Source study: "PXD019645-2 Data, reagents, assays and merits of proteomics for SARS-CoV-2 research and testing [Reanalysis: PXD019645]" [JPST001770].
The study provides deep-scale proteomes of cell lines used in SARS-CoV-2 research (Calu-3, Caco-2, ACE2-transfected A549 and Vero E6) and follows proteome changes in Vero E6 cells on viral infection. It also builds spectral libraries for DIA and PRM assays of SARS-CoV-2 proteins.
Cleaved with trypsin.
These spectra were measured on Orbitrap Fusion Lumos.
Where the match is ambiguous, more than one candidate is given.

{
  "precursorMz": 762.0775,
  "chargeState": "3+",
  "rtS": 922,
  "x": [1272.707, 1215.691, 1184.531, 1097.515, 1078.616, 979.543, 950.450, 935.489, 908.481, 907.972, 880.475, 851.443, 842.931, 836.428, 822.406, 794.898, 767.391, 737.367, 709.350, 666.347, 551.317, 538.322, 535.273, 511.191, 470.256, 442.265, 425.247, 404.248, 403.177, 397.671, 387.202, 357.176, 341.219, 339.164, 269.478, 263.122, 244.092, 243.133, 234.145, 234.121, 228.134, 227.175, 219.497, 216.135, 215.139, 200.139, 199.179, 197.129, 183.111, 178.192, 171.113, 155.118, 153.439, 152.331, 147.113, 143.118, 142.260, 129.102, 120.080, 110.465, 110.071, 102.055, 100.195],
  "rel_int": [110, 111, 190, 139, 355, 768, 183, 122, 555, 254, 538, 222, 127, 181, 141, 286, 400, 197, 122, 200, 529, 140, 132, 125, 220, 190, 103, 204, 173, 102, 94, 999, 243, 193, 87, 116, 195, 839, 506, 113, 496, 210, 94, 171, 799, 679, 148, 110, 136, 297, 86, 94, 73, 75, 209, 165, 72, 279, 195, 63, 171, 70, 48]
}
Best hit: LENILLDSNGHVVLTDFGLSK (confidence 0.99)
PTMs: none
Calculated mass: 2283.2111 Da
Precursor error: -0.2 ppm
Share of listed intensity explained: 70%
Cleavages seen: 14 of 20
Precursor neutral mass: 2283.211 Da
Stretches of unproven order: L1-E2, D7-H11, G18-L19
Peak annotations: b3 = 357.176, b2 = 243.133, a2 = 215.139, y9 = 979.543, internal NI-CO = 200.139, y8 = 880.475, y5 = 551.317, y2 = 234.145, internal NI = 228.134, y7 = 767.391, y10 = 1078.616, y15++ = 794.898, y1-H2O = 129.102, internal NIL = 341.219, y16++ = 851.443, b4 = 470.256, internal IL = 227.175, y1 = 147.113, y4 = 404.248, y6 = 666.347, internal EN = 244.092, immonium F = 120.080, b3-H2O = 339.164, a4 = 442.265, y2-H2O = 216.135, immonium H = 110.071, internal GL-CO = 143.118, internal IL-CO = 199.179, y16-NH3++ = 842.931, internal GL = 171.113, immonium E = 102.055